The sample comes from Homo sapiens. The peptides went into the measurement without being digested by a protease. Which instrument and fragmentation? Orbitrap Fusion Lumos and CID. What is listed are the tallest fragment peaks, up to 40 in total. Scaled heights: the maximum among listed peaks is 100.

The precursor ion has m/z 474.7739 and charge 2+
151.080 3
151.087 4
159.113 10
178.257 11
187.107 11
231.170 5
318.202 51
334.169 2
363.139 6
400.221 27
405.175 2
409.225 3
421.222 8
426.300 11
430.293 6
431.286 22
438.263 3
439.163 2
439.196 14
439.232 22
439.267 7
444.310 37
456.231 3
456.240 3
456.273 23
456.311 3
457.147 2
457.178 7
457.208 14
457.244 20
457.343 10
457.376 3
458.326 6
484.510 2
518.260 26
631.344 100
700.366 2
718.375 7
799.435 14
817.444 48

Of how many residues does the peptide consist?
9 amino acid residues.

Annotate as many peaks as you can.
y2+ +VL	231.170
y3+ +S	318.202
y4+ +I	431.286
b4+	405.175
b5+ +I	518.260
b6+ +I	631.344
b7+ +S	718.375
b8+ +V	817.444
b7-H2O+	700.366
b8-H2O+	799.435
int SV-CO	159.113
int SV	187.107

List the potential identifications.
FAADIISVL
Confidence: 98%